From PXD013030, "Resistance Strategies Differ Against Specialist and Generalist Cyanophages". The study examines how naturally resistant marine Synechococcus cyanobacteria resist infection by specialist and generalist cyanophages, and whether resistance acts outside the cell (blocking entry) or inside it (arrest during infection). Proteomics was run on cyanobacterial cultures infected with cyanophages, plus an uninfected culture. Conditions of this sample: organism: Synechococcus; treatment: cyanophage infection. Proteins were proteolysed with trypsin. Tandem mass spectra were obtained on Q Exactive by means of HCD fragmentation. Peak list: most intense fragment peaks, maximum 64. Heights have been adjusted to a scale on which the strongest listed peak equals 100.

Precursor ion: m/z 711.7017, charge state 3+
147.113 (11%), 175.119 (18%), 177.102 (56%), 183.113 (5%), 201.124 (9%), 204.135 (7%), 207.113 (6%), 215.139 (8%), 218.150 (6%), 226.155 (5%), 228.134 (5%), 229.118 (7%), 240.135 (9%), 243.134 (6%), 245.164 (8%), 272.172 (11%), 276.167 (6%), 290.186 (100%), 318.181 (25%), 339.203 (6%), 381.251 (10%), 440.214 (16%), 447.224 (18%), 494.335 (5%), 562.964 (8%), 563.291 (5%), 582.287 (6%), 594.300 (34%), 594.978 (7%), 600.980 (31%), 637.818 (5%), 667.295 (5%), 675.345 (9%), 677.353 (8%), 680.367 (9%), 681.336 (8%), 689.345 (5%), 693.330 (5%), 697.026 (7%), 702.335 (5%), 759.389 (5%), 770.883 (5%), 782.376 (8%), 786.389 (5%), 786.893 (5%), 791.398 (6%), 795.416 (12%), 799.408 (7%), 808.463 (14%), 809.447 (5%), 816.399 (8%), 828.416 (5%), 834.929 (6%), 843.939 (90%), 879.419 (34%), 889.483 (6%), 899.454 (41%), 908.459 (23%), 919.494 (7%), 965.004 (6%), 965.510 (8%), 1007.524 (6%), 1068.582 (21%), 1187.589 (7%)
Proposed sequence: [+57.0215]-FIEPPKLEDKPAESGGYAK 80%; else none of these 20%
Peaks accounted for: 147.113: y(1) +K, 218.150: y(2) +A, 582.287: y(6), 879.419: y(9) +PAE, 440.214: y(9)^2, 1007.524: y(10) +K, 795.416: y(15)^2, 843.939: y(16)^2 +P, 562.964: y(16)^3, 908.459: y(17)^2 +E, 965.004: y(18)^2 +I, 318.181: b(2) +[+57.0215]-FI, 447.224: b(3) +E, 201.124: y(2)-NH3, 786.893: y(15)-NH3^2, 834.929: y(16)-H2O^2, 899.454: y(17)-H2O^2, 177.102: a(1), 290.186: a(2), 215.139: int IE-CO, 226.155: int PK, 243.134: int IE, 965.510: y(18)^2 13C